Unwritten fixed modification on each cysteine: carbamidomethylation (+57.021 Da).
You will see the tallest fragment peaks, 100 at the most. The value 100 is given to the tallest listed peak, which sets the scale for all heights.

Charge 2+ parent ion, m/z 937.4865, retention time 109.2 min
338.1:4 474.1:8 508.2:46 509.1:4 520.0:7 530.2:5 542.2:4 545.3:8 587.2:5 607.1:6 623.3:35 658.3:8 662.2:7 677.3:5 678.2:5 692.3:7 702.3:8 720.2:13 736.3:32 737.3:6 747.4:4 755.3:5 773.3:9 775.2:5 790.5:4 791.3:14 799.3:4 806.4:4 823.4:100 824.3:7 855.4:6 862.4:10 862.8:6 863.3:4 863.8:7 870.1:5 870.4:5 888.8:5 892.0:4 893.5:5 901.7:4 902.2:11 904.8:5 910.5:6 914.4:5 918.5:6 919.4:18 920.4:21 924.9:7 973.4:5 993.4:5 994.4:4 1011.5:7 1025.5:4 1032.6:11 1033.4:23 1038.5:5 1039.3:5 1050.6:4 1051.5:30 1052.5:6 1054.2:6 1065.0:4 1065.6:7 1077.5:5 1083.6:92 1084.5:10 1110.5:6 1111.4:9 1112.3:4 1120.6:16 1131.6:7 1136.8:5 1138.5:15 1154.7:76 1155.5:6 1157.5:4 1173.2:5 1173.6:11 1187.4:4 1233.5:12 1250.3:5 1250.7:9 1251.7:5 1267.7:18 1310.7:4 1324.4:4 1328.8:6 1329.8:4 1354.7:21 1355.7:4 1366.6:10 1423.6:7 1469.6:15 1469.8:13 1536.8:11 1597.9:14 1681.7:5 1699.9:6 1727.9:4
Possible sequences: {"YIGADSLAFLSIDGLYR": 0.99}
Modifications: none | Precursor mass error: -2.0 ppm | Intensity explained: 69% | Residues whose order the peaks leave open: Y1-I2, G3-A4, F9-L10
Annotation: {"338.1": "y2", "508.2": "y4", "623.3": "y5", "736.3": "y6", "823.4": "y7", "1083.6": "y9", "1154.7": "y10", "1267.7": "y11", "1354.7": "y12", "1469.6": "y13", "1597.9": "y15", "720.2": "b7", "791.3": "b8", "1051.5": "b10", "1138.5": "b11", "1251.7": "b12", "1366.6": "b13", "1423.6": "b14", "1536.8": "b15", "1699.9": "b16", "806.4": "y7-NH3", "918.5": "y8-H2O", "919.4": "y8-NH3", "1065.6": "y9-H2O", "1250.7": "y11-NH3", "702.3": "b7-H2O", "773.3": "b8-H2O", "920.4": "b9-H2O", "1033.4": "b10-H2O", "1120.6": "b11-H2O", "1233.5": "b12-H2O", "692.3": "a7", "910.5": "a9", "1110.5": "a11", "509.1": "y4 13C", "737.3": "y6 13C", "824.3": "y7 13C", "1052.5": "b10 13C", "1084.5": "y9 13C", "1155.5": "y10 13C", "1355.7": "y12 13C"}

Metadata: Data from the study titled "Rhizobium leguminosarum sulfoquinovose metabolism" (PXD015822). Organism: Rhizobium cf. leguminosarum. Sample conditions: material: whole cell lysate; treatment: sulfoquinovose. Proteins were cut into peptides with trypsin. Spectra were acquired by CID fragmentation; the instrument was LTQ Orbitrap Elite. Fragment tolerance: 0.5 m/z.